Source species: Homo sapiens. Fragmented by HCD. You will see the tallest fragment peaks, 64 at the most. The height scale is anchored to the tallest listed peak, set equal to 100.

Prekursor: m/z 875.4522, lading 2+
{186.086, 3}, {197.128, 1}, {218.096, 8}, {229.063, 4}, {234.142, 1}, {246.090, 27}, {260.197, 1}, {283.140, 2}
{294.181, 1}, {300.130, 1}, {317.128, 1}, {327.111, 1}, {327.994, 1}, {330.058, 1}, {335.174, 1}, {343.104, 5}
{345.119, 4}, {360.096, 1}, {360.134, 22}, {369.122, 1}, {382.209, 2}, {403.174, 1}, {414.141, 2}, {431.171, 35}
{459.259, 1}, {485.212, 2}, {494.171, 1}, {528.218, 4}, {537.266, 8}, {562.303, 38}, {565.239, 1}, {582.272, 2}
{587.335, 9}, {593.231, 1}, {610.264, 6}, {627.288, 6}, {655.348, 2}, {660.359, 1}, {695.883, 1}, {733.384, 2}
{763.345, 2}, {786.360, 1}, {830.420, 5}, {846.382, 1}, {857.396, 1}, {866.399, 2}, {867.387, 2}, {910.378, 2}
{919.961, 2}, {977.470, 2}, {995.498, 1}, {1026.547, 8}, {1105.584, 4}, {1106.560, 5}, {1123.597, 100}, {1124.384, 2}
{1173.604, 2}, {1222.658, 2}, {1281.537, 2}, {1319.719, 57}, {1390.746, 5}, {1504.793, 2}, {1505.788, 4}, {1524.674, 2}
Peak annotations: y2 260.197 | y5 587.335 | y7 830.420 | y9 1026.547 | y10 1123.597 | y10 2+ 562.303 | y11 1222.658 | y12 1319.719 | y12 2+ 660.359 | y13 1390.746 | y13 2+ 695.883 | y14 1504.793 | b2 246.090 | b3 360.134 | b4 431.171 | b5 528.218 | b6 627.288 | y10-H2O 1105.584 | y10-NH3 1106.560 | b2-NH3 229.063 | b3-NH3 343.104 | b4-NH3 414.141 | b6-NH3 610.264 | a2 218.096 | a4 403.174 | int. NA 186.086 | int. PV 197.128 | int. NAP 283.140 | int. PVP 294.181 | int. MNA 317.128 | int. NAPV 382.209 | int. PPVNE 537.266
Likeliest peptide: NMNAPVPPVNEPETLK
Estimated confidence: almost certain, 99%
Modifications: none; Calculated mass: 1748.8767 Da; From protein: Caprin-1 (CAPRIN1, Q14444); Position in protein: 521-536; Residues whose order the peaks leave open: N1-M2, P8-V9, N10-E11, P12-T14, L15-K16